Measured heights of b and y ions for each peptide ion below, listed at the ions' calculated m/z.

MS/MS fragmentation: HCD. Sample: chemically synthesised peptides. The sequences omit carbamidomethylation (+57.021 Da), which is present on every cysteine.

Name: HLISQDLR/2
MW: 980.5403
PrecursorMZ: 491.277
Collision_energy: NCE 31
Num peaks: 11
175.119 9 y1
251.150 70 b2
288.203 78 y2
364.234 11 b3
403.230 1 y3
451.266 1 b4
531.289 2 y4
618.321 29 y5
694.352 21 b6
731.405 100 y6
844.489 45 y7

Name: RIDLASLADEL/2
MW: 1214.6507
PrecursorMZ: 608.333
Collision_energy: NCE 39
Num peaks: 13
132.102 33 y1
261.145 5 y2
270.192 4 b2
328.690 4 b6²⁺
376.171 2 y3
385.219 45 b3
498.303 24 b4
569.341 33 b5
656.373 87 b6
769.457 55 b7
840.494 29 b8
955.521 100 b9
1084.563 13 b10

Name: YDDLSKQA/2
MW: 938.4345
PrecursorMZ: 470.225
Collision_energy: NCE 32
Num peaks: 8
218.114 47 y2
279.098 97 b2
346.208 47 y3
394.124 100 b3
433.241 81 y4
546.325 26 y5
661.352 75 y6
776.378 70 y7